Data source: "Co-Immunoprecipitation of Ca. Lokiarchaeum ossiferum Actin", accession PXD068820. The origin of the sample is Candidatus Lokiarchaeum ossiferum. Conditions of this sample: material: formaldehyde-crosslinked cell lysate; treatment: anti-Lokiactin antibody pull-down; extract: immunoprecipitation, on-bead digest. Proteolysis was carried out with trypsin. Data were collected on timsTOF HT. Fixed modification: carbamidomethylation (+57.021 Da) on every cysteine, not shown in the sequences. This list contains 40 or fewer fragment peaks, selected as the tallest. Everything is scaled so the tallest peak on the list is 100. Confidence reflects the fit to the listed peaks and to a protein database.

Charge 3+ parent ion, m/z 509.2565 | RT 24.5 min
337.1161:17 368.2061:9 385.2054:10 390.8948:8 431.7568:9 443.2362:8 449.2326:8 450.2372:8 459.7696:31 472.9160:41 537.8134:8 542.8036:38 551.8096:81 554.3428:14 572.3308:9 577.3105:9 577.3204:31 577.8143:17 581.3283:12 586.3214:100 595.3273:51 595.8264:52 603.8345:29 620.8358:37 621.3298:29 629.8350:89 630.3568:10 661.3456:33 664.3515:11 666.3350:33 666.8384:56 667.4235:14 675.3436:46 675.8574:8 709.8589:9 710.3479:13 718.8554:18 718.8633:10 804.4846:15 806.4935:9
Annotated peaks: 337.1161 (y3+ +CSA) | 554.3428 (b5+) | 667.4235 (b6+ +L) | 804.4846 (b7+ +H) | 459.7696 (b9++ +GG) | 551.8096 (b11++ +PS) | 595.3273 (b12++ +S) | 675.3436 (b13++ +C) | 718.8554 (b14++ +S) | 542.8036 (b11-H2O++) | 586.3214 (b12-H2O++) | 666.3350 (b13-H2O++) | 666.8384 (b13-NH3++) | 709.8589 (b14-H2O++) | 710.3479 (b14-NH3++) | 595.8264 (b12++ M+1)
Proposed peptides:
#1 RVLGQLHGGPSSCSA | almost certain, 99%
Calculated monoisotopic mass: 1524.7467 Da | Precursor error: +0.6 ppm | Intensity explained: 56% | Bonds covered: 8 of 14 | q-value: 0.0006 | Order not shown by the fragments: R1-Q5, P10-S11